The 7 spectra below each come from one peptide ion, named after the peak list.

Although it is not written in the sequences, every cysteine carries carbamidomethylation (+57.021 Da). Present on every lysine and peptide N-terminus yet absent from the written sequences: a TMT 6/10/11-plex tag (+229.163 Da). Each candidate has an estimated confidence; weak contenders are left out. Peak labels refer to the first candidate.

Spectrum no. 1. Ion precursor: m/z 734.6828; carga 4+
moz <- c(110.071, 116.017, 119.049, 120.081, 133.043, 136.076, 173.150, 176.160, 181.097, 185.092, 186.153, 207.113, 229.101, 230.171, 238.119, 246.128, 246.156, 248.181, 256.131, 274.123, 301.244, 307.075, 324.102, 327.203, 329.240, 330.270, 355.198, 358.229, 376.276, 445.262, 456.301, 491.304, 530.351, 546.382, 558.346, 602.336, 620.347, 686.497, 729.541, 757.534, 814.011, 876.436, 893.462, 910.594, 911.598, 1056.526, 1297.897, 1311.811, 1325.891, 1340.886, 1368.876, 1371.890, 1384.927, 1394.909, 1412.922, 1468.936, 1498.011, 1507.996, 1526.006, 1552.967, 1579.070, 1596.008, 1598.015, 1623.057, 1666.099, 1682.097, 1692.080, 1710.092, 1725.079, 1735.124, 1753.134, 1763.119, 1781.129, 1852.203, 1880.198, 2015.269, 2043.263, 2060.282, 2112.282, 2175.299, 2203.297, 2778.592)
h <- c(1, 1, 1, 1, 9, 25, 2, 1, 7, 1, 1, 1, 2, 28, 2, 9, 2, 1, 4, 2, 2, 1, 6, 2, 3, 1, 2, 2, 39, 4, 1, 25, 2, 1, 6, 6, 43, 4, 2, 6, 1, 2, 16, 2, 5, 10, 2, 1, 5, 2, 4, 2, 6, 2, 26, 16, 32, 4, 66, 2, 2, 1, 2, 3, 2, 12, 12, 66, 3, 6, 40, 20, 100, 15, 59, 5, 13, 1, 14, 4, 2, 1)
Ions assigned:
376.276 → y1 +K
491.304 → y2 +D
246.156 → y2(2+)
620.347 → y3 +E
893.462 → y5 +CI
1056.526 → y6 +Y
329.240 → b1 +V
686.497 → b2 +K
757.534 → b3 +A
1325.891 → b6 +PNK
1412.922 → b7 +S
1526.006 → b8 +L
1623.057 → b9 +P
1710.092 → b10 +S
1781.129 → b11 +A
1880.198 → b12 +V
2043.263 → b13 +Y
2203.297 → b14 +C
602.336 → y3-18
876.436 → y5-17
1394.909 → b7-18
1507.996 → b8-18
1692.080 → b10-18
1763.119 → b11-18
301.244 → a1
729.541 → a3
1297.897 → a6
1384.927 → a7
1498.011 → a8
1682.097 → a10
1753.134 → a11
1852.203 → a12
2015.269 → a13
2175.299 → a14
185.092 → PS internal
238.119 → PSA-18 internal
246.128 → CI-28 internal
256.131 → PSA internal
274.123 → CI internal
324.102 → YC internal
355.198 → PSAV internal
133.043 → immonium C(cam)
136.076 → immonium Y
230.171 → whole tag
Assignment: VKAPNKSLPSAVYCIEDK
Confidence: 99%
Lower-ranked matches: none in contention

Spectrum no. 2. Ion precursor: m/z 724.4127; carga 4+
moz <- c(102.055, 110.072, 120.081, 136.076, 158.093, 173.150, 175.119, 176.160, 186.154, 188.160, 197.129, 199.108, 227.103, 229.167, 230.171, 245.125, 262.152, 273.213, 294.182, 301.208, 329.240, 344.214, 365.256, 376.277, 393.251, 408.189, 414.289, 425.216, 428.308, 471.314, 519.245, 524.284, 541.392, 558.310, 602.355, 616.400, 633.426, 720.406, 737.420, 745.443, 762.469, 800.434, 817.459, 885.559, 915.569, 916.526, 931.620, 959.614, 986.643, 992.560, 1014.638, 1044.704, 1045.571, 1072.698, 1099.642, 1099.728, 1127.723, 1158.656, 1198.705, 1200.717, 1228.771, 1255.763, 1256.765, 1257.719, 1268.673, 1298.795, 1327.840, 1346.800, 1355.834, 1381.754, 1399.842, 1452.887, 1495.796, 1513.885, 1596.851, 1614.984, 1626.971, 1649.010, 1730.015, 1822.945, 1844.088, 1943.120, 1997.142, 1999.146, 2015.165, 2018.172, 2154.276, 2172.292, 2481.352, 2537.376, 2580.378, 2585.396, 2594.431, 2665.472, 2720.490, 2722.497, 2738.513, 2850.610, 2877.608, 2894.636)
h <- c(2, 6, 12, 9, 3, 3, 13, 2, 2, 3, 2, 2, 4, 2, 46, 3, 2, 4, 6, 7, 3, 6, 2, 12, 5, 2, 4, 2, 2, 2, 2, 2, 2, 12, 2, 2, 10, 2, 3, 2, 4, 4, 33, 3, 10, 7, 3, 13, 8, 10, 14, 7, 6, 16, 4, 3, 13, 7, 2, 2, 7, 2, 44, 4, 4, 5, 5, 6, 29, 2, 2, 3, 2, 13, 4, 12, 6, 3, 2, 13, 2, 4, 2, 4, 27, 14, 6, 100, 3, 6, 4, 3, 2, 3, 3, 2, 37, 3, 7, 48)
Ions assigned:
376.277 → y1 +K
633.426 → y3 +TR
762.469 → y4 +E
992.560 → y6 +TE
1268.673 → y8 +FE
1381.754 → y9 +L
1495.796 → y10 +N
1596.851 → y11 +T
1822.945 → y13 +PE
2481.352 → y17
2594.431 → y18 +L
301.208 → b1 +A
414.289 → b2 +L
471.314 → b3 +G
602.355 → b4 +M
959.614 → b5 +K
1072.698 → b6 +L
1298.795 → b8 +PE
1399.842 → b9 +T
1513.885 → b10 +N
1626.971 → b11 +L
616.400 → y3-17
745.443 → y4-17
273.213 → a1
931.620 → a5
1044.704 → a6
2894.636 → p
102.055 → immonium E
120.081 → immonium F
230.171 → whole tag
Assignment: ALGMKLPETNLFETEETRK
Confidence: 99%
Lower-ranked matches: none in contention

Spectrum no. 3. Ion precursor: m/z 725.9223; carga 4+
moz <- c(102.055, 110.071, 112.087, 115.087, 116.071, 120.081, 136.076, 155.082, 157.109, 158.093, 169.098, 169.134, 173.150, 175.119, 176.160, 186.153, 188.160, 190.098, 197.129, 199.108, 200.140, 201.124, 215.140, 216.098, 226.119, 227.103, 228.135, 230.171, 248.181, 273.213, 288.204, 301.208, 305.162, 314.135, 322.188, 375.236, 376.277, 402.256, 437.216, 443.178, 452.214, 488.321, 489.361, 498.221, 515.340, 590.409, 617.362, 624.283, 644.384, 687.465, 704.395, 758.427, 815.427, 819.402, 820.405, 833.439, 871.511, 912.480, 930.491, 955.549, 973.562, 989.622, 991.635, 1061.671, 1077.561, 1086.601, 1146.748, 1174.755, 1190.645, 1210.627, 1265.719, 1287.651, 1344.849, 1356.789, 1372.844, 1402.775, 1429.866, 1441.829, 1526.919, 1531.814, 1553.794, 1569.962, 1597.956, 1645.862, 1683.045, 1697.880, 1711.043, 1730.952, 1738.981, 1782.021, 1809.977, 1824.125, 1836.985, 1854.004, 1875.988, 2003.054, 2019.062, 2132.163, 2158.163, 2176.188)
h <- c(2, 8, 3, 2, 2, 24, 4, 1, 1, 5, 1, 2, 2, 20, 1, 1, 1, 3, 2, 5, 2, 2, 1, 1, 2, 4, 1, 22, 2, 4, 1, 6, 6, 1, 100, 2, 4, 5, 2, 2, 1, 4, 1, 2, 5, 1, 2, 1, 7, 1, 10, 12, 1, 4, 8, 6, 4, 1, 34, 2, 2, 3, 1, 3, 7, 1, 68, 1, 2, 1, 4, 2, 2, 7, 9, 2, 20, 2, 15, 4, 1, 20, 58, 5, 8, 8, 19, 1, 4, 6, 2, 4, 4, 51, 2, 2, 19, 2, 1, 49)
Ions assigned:
175.119 → y1 +R
288.204 → y2 +I
375.236 → y3 +S
488.321 → y4 +L
617.362 → y5 +E
704.395 → y6 +S
833.439 → y7 +E
930.491 → y8 +P
1077.561 → y9 +F
1190.645 → y10 +L
1146.748 → b4
1372.844 → b6 +PE
1429.866 → b7 +G
1526.919 → b8 +P
1597.956 → b9 +A
1711.043 → b10 +L
1824.125 → b11 +L
157.109 → y1-18
158.093 → y1-17
815.427 → y7-18
912.480 → y8-18
1344.849 → a6
1569.962 → a9
1683.045 → a10
226.119 → GPA internal
314.135 → PES internal
443.178 → PESE internal
452.214 → PEGPA internal
102.055 → immonium E
112.087 → immonium R-17
120.081 → immonium F
230.171 → whole tag
Assignment: KKSDPEGPALLFPESELSIR
Confidence: 99%
Lower-ranked matches: none in contention

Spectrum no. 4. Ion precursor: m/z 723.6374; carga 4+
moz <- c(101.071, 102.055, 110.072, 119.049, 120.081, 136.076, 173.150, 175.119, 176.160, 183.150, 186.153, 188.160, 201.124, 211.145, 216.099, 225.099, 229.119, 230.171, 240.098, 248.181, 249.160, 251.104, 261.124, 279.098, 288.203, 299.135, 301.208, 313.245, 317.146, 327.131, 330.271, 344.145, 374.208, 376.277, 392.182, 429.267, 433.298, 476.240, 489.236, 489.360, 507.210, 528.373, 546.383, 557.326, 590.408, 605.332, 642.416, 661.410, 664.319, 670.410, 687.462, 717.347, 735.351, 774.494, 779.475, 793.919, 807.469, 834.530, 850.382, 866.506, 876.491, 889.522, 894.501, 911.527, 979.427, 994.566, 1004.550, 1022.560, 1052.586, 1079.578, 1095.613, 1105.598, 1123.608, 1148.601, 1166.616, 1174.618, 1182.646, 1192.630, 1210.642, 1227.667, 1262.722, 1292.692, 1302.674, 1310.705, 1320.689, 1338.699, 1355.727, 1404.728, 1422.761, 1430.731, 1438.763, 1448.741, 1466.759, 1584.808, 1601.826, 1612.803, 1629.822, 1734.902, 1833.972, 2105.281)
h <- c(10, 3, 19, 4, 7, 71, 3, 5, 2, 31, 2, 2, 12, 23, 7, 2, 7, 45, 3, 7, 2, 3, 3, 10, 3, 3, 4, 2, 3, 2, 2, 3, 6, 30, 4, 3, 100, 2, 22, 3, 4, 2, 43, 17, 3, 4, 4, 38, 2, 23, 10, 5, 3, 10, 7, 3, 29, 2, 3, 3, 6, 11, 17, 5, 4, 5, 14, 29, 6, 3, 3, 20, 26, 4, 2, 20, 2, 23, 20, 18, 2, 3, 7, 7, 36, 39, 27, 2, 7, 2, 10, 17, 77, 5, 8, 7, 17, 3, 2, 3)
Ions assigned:
376.277 → y1 +K
433.298 → y2 +G
546.383 → y3 +L
661.410 → y4 +D
774.494 → y5 +L
889.522 → y6 +D
1052.586 → y7 +Y
1262.722 → y9 +PL
301.208 → b1 +A
429.267 → b2 +Q
557.326 → b3 +Q
670.410 → b4 +I
807.469 → b5 +H
894.501 → b6 +S
1022.560 → b7 +Q
1123.608 → b8 +T
1210.642 → b9 +S
1338.699 → b10 +Q
1466.759 → b11 +Q
1629.822 → b12 +Y
528.373 → y3-18
876.491 → b6-18
1004.550 → b7-18
1105.598 → b8-18
1192.630 → b9-18
1320.689 → b10-18
1448.741 → b11-18
1612.803 → b12-17
642.416 → a4
779.475 → a5
866.506 → a6
994.566 → a7
1095.613 → a8
1182.646 → a9
1310.705 → a10
1438.763 → a11
1601.826 → a12
183.150 → PL-28 internal
201.124 → DL-28 internal
211.145 → PL internal
216.099 → SQ internal
225.099 → HS internal
229.119 → DL internal
251.104 → YD-28 internal
261.124 → YP internal
279.098 → YD internal
299.135 → SQT-18 internal
317.146 → SQT internal
344.145 → DLD internal
374.208 → YPL internal
392.182 → LYD internal
489.236 → PLYD internal
507.210 → YDLD internal
717.347 → PLYDLD internal
101.071 → immonium Q
110.072 → immonium H
136.076 → immonium Y
230.171 → whole tag
Assignment: AQQIHSQTSQQYPLYDLDLGK
Confidence: 99%
Lower-ranked matches: none in contention

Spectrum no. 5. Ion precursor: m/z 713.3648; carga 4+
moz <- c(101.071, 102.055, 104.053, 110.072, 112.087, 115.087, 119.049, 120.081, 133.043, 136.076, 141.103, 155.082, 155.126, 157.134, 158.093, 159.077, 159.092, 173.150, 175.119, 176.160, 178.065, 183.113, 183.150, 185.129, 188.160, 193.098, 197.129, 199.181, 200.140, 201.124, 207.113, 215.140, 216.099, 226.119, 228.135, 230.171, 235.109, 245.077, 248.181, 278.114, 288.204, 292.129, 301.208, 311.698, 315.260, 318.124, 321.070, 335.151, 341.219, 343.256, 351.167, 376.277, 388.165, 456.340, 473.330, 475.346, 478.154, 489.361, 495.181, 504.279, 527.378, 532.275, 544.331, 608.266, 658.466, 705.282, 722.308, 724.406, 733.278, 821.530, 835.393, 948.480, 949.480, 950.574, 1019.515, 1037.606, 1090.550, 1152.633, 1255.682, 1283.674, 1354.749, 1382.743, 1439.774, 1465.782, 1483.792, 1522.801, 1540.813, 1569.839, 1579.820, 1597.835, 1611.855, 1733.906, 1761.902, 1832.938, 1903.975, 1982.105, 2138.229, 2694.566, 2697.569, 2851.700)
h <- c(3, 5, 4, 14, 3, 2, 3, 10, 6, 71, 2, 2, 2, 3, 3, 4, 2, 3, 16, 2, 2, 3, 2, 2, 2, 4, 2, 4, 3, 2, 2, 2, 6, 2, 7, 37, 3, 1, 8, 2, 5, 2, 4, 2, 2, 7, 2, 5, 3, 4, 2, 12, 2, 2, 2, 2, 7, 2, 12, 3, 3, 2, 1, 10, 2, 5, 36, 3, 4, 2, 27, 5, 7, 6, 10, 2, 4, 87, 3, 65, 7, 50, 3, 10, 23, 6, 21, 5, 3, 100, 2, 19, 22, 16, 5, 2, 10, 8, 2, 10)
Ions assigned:
175.119 → y1 +R
335.151 → y2 +C
495.181 → y3 +C
608.266 → y4 +L
722.308 → y5 +N
835.393 → y6 +I
948.480 → y7 +L
1019.515 → y8 +A
1090.550 → y9 +A
301.208 → b1 +A
658.466 → b2 +K
821.530 → b3 +Y
950.574 → b4 +E
1037.606 → b5 +S
1152.633 → b6 +D
1283.674 → b7 +M
1382.743 → b8 +V
1483.792 → b9 +T
1540.813 → b10 +G
1597.835 → b11 +G
158.093 → y1-17
318.124 → y2-17
478.154 → y3-17
705.282 → y5-17
1465.782 → b9-18
1522.801 → b10-18
1579.820 → b11-18
1255.682 → a7
1354.749 → a8
1569.839 → a11
157.134 → AL-28 internal
159.077 → TG internal
183.113 → VT-18 internal
185.129 → AL internal
200.140 → IN-28 internal
201.124 → VT internal
207.113 → YA-28 internal
216.099 → TGG internal
228.135 → IN internal
235.109 → YA internal
278.114 → GGY internal
292.129 → GYA internal
321.070 → CC internal
341.219 → LIN internal
388.165 → NLC internal
102.055 → immonium E
104.053 → immonium M
112.087 → immonium R-17
133.043 → immonium C(cam)
136.076 → immonium Y
230.171 → whole tag
Assignment: AKYESDMVTGGYAALINLCCR
Confidence: 99%
Lower-ranked matches: none in contention

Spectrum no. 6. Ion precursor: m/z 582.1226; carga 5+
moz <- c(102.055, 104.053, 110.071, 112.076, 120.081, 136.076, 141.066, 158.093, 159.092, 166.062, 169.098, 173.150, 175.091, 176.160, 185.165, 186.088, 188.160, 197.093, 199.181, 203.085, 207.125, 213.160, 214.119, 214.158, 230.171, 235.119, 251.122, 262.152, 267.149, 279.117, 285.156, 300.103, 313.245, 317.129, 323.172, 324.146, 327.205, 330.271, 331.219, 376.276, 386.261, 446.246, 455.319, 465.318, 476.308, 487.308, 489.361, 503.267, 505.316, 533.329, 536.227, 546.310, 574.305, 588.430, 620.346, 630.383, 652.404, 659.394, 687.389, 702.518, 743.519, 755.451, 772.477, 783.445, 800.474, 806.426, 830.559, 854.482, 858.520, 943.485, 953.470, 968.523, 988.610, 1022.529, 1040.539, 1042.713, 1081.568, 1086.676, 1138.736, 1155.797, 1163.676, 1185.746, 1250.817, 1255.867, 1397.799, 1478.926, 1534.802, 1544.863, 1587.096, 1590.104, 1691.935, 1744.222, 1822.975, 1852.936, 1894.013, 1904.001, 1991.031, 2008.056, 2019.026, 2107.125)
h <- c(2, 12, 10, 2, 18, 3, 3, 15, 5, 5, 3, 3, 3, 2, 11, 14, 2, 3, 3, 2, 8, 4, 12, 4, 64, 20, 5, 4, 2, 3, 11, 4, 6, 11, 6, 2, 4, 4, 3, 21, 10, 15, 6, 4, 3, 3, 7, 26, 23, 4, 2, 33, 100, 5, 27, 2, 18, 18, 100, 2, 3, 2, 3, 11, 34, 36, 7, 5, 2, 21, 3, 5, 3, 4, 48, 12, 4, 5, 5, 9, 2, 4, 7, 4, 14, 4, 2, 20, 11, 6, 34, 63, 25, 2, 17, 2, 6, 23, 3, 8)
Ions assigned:
376.276 → y1 +K
505.316 → y2 +E
620.346 → y3 +D
806.426 → y4 +W
943.485 → y5 +H
1040.539 → y6 +P
1397.799 → y7 +K
1544.863 → y8 +F
1691.935 → y9 +F
1822.975 → y10 +M
1894.013 → y11 +A
2008.056 → y12 +N
2107.125 → y13 +V
331.219 → b1 +T
446.246 → b2 +D
503.267 → b3 +G
574.305 → b4 +A
687.389 → b5 +L
800.474 → b6 +L
487.308 → y2-18
1022.529 → y6-18
1991.031 → y12-17
546.310 → a4
659.394 → a5
772.477 → a6
158.093 → NA-28 internal
175.091 → AM-28 internal
185.165 → LV-28 internal
186.088 → NA internal
203.085 → AM internal
207.125 → PH-28 internal
213.160 → LV internal
214.119 → VN internal
235.119 → PH internal
251.122 → MF-28 internal
279.117 → MF internal
285.156 → VNA internal
317.129 → NAM internal
324.146 → HW internal
327.205 → LVN internal
455.319 → KP internal
536.227 → PHWD internal
652.404 → FFK internal
783.445 → MFFK internal
102.055 → immonium E
104.053 → immonium M
110.071 → immonium H
120.081 → immonium F
159.092 → immonium W
230.171 → whole tag
Assignment: TDGALLVNAMFFKPHWDEK
Confidence: 99%
Lower-ranked matches: none in contention

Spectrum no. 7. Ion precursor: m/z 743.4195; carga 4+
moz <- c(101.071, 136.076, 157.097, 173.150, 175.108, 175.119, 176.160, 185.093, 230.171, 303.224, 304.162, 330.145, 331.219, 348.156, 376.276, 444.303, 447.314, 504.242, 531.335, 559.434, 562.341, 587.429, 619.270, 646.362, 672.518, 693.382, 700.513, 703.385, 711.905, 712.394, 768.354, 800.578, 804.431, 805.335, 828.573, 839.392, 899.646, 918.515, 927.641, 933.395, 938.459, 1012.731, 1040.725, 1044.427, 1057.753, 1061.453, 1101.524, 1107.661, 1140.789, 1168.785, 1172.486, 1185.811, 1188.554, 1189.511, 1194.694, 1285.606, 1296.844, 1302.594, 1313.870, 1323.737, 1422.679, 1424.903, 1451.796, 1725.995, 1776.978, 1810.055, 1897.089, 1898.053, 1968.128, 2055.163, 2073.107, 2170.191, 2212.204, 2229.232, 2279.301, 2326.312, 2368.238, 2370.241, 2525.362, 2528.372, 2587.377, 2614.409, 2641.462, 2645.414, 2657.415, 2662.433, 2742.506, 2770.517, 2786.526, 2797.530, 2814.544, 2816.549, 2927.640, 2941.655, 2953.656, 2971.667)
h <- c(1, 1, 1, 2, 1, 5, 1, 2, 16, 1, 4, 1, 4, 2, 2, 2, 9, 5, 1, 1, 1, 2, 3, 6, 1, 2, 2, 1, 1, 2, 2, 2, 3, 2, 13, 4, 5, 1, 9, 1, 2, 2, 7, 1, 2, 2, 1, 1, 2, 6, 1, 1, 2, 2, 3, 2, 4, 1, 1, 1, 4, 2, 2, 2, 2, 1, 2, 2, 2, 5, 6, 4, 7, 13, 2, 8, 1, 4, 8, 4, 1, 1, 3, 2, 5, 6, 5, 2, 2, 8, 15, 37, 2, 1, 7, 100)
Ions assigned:
376.276 → y1 +K
447.314 → y2 +A
562.341 → y3 +D
693.382 → y4 +M
1107.661 → y6 +GK
1194.694 → y7 +S
1323.737 → y8 +E
1451.796 → y9 +Q
331.219 → b1 +T
444.303 → b2 +I
531.335 → b3 +S
646.362 → b4 +D
703.385 → b5 +G
804.431 → b6 +T
1776.978 → b13
303.224 → a1
101.071 → immonium Q
230.171 → whole tag
Assignment: TISDGTISASKQESGKMDAK
Confidence: 90%
Lower-ranked matches: none in contention

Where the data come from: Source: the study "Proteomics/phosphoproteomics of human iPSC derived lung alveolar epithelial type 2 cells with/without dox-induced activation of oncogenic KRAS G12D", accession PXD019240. Origin (species): Homo sapiens. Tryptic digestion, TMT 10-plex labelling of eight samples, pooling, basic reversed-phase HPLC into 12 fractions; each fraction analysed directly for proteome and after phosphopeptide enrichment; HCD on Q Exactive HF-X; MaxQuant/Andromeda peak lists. Protein cleavage by trypsin. Data were collected on Q Exactive HF-X. The peak lists were processed by MaxQuant, which moves fragments of known charge to their 1+ m/z.